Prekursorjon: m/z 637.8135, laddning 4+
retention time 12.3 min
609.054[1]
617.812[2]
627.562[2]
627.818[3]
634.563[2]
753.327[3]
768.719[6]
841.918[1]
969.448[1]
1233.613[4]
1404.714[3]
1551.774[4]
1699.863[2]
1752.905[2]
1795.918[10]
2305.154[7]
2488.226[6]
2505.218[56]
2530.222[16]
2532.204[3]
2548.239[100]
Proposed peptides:
1. DEGGRHTPFFK[Carbamyl]GYRPQFYFR - 35%
Precursor neutral mass: 2547.225 Da
Peak labels: y19^4 609.054, b7 753.327, y18^3 768.719, y9 1233.613, y10 1404.714, y11 1551.774, y13 1795.918

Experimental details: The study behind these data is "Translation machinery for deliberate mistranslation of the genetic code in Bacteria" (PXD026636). The sample was taken from Escherichia coli. Sample details: material: affinity-purified GFP-mCherry reporter protein; extract: trypsin and chymotrypsin digest. Protein digestion was performed with trypsin. Mass spectrometer: timsTOF Pro.